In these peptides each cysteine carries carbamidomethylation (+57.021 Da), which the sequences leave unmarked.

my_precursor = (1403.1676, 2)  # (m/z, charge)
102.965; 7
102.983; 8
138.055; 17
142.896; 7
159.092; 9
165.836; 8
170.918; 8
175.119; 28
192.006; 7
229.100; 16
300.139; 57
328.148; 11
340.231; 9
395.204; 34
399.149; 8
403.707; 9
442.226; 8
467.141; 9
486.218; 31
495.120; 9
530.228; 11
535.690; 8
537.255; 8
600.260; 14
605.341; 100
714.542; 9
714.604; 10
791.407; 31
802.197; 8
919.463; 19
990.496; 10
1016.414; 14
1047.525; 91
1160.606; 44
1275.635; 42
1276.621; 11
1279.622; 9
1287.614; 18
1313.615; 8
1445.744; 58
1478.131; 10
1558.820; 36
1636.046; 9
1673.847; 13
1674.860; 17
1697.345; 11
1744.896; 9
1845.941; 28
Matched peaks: 159.092 is immonium W; 175.119 is y1; 229.100 is internal PM; 300.139 is internal PMA; 328.148 is b3; 395.204 is y3; 486.218 is internal PMAW; 530.228 is b5; 600.260 is internal PMAWN; 605.341 is y5; 791.407 is y7; 919.463 is y8; 990.496 is y9; 1047.525 is y10; 1160.606 is y11; 1275.635 is y12; 1287.614 is y24^2; 1445.744 is y14; 1558.820 is y15; 1673.847 is y16; 1674.860 is y16 13C; 1744.896 is y17; 1845.941 is y18
Peptide: TEPMAWNETADLGLDIGAQGEPLGYR picked at isotope +1
How sure: 0.90
Other contenders: -
PTMs: none; Formula: C122H186N32O42S; Matched intensity: 76%; Protein match: Catenin beta-1 (CTNNB1, P35222); Protein's organism: Homo sapiens; Stretches of unproven order: T1-E2, M4-A5, W6-E8, G13-L14, G20-E21, P22-L23, G24-Y25

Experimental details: The sample is from Homo sapiens. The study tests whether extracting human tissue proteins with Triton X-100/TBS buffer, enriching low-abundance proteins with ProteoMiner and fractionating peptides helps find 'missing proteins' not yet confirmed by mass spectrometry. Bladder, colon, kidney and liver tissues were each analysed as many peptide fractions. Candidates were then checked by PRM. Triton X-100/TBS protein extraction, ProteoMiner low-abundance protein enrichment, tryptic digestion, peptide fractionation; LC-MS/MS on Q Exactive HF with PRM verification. Conditions of this sample: material: kidney tissue; method: LC-MS/MS, Q Exactive HF. Protein digestion was performed with trypsin. Fragmentation was carried out by HCD.